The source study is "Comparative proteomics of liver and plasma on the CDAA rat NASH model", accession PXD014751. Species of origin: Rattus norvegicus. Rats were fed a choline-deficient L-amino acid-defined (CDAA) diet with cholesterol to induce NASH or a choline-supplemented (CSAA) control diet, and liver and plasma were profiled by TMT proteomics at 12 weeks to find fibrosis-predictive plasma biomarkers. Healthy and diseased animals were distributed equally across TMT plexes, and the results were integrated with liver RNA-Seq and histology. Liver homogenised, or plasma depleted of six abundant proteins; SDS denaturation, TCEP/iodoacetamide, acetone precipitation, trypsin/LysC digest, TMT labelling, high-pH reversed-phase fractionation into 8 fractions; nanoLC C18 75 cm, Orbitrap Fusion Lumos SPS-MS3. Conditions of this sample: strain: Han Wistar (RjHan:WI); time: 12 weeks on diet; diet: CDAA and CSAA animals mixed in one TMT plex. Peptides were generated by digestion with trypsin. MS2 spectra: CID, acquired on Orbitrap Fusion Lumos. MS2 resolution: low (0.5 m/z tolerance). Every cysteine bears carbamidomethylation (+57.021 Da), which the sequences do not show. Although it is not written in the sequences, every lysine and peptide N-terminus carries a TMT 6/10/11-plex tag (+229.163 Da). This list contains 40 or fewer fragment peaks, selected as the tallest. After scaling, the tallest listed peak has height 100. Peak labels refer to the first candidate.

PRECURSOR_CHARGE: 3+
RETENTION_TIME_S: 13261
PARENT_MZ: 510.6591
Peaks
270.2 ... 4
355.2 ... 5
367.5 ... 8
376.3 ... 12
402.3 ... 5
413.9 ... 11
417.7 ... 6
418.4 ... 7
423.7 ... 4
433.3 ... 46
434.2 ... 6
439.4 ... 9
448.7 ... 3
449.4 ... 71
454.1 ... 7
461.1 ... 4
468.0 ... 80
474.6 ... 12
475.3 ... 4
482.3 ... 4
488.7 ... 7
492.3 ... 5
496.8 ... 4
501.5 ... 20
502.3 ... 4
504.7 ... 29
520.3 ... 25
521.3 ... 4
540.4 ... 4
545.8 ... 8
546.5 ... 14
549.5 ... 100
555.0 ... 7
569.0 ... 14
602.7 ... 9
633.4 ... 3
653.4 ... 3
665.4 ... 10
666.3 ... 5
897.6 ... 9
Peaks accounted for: y1 (376.3) | y2 (433.3) | y3 (520.3) | y4 (633.4) | b6(2+) (413.9) | b7 (897.6) | b7(2+) (449.4) | b9(2+) (549.5) | b8-18(2+) (496.8) | b9-18(2+) (540.4) | b10-18(2+) (569.0) | precursor-18(3+) (504.7) | y2 isotope (434.2) | y3 isotope (521.3)
Matches:
1) ALAIVEALSGK [99%]
Chemical formula: C64[13C]8H126N14[15N]2O19
Calculated mass: 1528.9594 Da
Mass error: -2.6 ppm
Share of listed intensity explained: 57%
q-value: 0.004
Neutral mass: 1528.955 Da
Termini: one end was not made by the enzyme